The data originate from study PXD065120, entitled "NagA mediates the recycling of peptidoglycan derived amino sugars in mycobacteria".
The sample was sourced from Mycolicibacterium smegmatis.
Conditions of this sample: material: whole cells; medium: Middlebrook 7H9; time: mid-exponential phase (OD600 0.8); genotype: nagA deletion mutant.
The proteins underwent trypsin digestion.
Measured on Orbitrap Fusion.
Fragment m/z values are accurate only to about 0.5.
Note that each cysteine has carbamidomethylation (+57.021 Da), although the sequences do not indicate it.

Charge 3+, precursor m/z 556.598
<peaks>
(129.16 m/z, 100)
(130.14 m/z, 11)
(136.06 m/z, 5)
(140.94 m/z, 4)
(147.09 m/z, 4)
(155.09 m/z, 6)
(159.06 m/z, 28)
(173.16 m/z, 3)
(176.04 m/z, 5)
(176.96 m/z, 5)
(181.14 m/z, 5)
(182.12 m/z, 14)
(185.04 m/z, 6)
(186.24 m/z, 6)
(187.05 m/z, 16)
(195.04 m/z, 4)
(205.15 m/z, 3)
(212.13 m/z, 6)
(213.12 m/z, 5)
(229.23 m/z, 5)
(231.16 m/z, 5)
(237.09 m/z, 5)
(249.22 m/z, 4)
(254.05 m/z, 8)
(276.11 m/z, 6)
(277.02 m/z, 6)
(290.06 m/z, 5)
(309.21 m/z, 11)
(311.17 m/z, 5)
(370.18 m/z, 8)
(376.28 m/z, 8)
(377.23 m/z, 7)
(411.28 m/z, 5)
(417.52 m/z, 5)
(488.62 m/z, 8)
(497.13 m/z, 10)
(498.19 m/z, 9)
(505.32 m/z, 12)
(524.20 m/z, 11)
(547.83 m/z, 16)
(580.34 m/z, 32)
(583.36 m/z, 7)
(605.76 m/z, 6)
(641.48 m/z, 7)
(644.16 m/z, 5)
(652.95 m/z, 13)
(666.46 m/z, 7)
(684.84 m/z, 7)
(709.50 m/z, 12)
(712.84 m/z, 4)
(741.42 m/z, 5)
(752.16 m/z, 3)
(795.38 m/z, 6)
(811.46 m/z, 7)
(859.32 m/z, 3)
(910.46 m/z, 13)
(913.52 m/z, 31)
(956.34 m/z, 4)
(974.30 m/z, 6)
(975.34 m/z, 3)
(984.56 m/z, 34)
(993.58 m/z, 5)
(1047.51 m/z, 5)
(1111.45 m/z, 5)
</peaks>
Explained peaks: 411.28 (y3), 583.36 (y5), 859.32 (y7), 974.30 (y8), 1111.45 (y9), 605.76 (y10++), 641.48 (y11++), 684.84 (y12++), 741.42 (y13++), 187.05 (b2), 159.06 (a2), 975.34 (y8 M+1)
Call: DALSAVHDEM[+15.9949]ATHVR
Match confidence: almost certain, 99%
Alternative assignments: none found
Modifications: oxidation on M10
Molecular formula: C68H110N22O25S
Theoretical neutral mass: 1666.7733 Da
Intensity explained: 16%
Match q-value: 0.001
Protein match: 3-carboxy-cis,cis-muconate cycloisomerase (MSMEI_2541, I7G8W1)
Measured neutral mass: 1666.772 Da